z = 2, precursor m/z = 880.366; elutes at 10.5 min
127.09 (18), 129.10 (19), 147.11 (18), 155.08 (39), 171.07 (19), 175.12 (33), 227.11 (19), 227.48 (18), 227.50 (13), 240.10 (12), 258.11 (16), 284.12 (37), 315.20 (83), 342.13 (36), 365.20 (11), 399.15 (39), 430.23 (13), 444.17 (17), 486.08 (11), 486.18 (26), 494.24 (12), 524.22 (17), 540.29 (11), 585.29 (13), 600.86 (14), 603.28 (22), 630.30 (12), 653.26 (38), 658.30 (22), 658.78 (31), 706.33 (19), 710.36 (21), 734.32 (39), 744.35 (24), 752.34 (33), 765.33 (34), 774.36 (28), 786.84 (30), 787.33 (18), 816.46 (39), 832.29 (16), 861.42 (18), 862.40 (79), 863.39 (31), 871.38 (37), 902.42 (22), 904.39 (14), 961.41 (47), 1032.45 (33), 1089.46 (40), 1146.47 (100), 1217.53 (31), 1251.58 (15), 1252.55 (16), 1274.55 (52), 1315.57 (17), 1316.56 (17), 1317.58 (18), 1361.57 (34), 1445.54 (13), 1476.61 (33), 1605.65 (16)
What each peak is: 147.11 (y1), 315.20 (y3), 430.23 (y4), 630.30 (y6), 744.35 (y8), 904.39 (y9), 961.41 (y10), 1032.45 (y11), 1089.46 (y12), 1146.47 (y13), 1217.53 (y14), 1274.55 (y15), 1361.57 (y16), 1476.61 (y17), 1605.65 (y18), 155.08 (b2), 284.12 (b3), 399.15 (b4), 486.18 (b5), 1445.54 (b17), 129.10 (y1-H2O), 653.26 (b8-H2O), 127.09 (a2), 227.11 (internal PE), 240.10 (internal GAE-H2O), 258.11 (internal GAE), 342.13 (internal PED)
Assignment: GPEDSGAGGAGC[Carbamidomethyl]GGAEDPAK
Match confidence: very strong, 99%
Modifications: carbamidomethylation on C12 | Chemical formula: C68H106N22O31S | Monoisotopic mass: 1758.7115 Da | Bond coverage: 15 of 19 | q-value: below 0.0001 | Species: Bos taurus

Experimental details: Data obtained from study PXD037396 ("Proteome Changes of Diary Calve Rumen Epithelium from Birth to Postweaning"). Species sampled: Bos taurus. Experimental condition: strain: Holstein; material: rumen epithelium. The peptides come from proteins digested with trypsin. The instrument in this experiment was Q Exactive HF; ions were fragmented by HCD.